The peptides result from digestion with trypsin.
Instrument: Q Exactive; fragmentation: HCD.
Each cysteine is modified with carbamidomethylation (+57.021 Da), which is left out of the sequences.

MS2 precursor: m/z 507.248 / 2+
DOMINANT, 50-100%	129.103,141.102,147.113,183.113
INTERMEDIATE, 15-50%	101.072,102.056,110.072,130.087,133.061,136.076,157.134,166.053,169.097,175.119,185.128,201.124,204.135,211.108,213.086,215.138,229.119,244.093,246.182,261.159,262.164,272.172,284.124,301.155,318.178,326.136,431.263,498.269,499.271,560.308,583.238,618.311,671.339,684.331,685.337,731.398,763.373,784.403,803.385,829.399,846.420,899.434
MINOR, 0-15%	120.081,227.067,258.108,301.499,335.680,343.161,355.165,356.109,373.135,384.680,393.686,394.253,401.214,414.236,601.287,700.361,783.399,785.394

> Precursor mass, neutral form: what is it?
By the relation M = (m/z − 1.00728) × 2, M is 1012.481 Da.

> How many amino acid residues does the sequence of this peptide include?
Number of residues: 9.

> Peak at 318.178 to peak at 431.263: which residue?
The separation is 113.085, consistent with leucine or isoleucine (L/I) at residue mass 113.084.

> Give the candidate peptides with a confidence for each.
[-17.0265]-QVDQELNGK
Est. probability: 99%

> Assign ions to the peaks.
y1 147.113 | y2 204.135 | y3 318.178 | y4 431.263 | y5 560.308 | y7 803.385 | b2 211.108 | b3 326.136 | b5 583.238 | y1-18 129.103 | y1-17 130.087 | y4-17 414.236 | y6-17 671.339 | y6-18^2 335.680 | y7-17^2 393.686 | a2 183.113 | VDQ internal 343.161 | DQE internal 373.135 | imm(Q) 101.072 | imm(E) 102.056
Probable second peptide in the scan: IDVGEPEPR (2+), giving y1 175.119 | b2 229.119 | y2 272.172 | y3 401.214 | y4 498.269 | y6 684.331 | y7 783.399